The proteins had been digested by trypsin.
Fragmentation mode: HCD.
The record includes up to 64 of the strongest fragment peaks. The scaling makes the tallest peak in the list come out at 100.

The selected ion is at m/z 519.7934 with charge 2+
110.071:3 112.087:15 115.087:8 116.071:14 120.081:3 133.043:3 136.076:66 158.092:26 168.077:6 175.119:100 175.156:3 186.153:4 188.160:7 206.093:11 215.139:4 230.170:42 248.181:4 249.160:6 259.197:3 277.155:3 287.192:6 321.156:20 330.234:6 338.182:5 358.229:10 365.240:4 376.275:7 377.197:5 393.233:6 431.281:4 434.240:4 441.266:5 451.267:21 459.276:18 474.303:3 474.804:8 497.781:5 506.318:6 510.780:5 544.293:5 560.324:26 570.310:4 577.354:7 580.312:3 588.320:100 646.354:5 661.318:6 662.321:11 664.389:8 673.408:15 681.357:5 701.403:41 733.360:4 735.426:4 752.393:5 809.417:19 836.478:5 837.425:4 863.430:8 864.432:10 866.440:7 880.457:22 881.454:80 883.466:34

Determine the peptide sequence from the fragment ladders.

The uncharged mass of the precursor at m/z 519.7934 (2+) is 1037.572 Da.

y series | from C-terminus | start H2O + H+ (19.018):
y1 175.119: +156.101 = R
y2 338.182: +163.063 = Y
y3 451.267: +113.085 = L/I
y4 580.312: +129.045 = E
y5 681.357: +101.045 = T
y6 752.393: +71.036 = A
Subtracting the last y ion from MH+: 286.19 = G with the terminal +229.16

b series, reading in from the N-terminus, initial value a proton (1.007):
b1 287.192: +286.185 = G with the terminal +229.16
b2 358.229: +71.037 = A
b3 459.276: +101.047 = T
b4 588.320: +129.044 = E
b5 701.403: +113.083 = L/I
From: last b ion; to: whole peptide (MH+ - H2O); difference: 319.17 = a gap, perhaps R + Y

Match: (+229.16)-GATELYR, calculated mass 1037.571 Da. Caveat: nothing in these steps tells L from I.

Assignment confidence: firm, 99%
Matched peaks: 175.12 y1 +R | 338.18 y2 +Y | 451.27 y3 +L | 580.31 y4 +E | 681.36 y5 +T | 752.39 y6 +A | 287.19 b1 +(+229.16)-G | 358.23 b2 +A | 459.28 b3 +T | 588.32 b4 +E | 701.40 b5 +L | 158.09 y1-NH3 | 321.16 y2-NH3 | 434.24 y3-NH3 | 441.27 b3-H2O | 570.31 b4-H2O | 259.20 a1 | 330.23 a2 | 431.28 a3 | 560.32 a4 | 673.41 a5 | 249.16 internal-LY-CO | 277.16 internal-LY | 112.09 imm(R-NH3) | 136.08 imm(Y) | 230.17 whole tag